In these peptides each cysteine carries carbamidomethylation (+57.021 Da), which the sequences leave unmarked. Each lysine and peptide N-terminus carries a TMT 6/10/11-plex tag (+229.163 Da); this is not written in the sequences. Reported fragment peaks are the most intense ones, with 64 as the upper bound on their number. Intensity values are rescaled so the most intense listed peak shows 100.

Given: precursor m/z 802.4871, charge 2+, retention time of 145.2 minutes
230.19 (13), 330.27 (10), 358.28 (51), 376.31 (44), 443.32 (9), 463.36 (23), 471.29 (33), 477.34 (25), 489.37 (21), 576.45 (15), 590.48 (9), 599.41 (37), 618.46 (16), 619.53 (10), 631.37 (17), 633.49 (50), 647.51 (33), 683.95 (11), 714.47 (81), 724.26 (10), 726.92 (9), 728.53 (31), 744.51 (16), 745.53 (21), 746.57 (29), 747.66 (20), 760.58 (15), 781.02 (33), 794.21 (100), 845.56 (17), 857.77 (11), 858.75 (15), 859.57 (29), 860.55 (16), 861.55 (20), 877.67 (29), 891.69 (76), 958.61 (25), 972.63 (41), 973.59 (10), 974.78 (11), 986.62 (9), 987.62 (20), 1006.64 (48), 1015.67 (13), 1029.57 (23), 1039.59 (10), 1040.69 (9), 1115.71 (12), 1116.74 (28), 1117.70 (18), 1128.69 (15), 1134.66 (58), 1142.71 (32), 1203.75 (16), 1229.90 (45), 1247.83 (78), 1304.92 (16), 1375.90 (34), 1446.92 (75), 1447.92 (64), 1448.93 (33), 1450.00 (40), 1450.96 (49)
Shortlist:
1. ATTQILEELK (90%)
Modifications: only the fixed ones
Molecular formula: C66[13C]8H128N14[15N]2O22
Calculated monoisotopic mass: 1602.9598 Da
Precursor mass error: -0.1 ppm
Explained intensity: 14%
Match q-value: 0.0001
Protein: Centromere protein F (CENPF, P49454)
Protein's organism: Homo sapiens
Observed mass: 1602.960 Da
Residues whose order the peaks leave open: A1-Q4
Fragment matches:
y1: 376.31
y2: 489.37
y3: 618.46
b4: 631.37
b5: 744.51
b6: 857.77
b7: 986.62
b8: 1115.71
y1-18: 358.28
y2-18: 471.29
a7: 958.61

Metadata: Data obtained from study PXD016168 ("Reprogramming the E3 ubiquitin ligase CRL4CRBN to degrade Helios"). The origin of the sample is Homo sapiens. Sample details: run type: fraction series; strain: Jurkat; material: cells; health: T-cell acute lymphoblastic leukemia cell line; time: 4 hours; tmt channels: vehicle (DMSO) x3, ALV1 1 µM, ALV2 1 µM; fraction: 12. The protease here was trypsin. Which instrument and fragmentation? Orbitrap Fusion Lumos and CID. Fragment masses are of low resolution, good to about 0.5 m/z.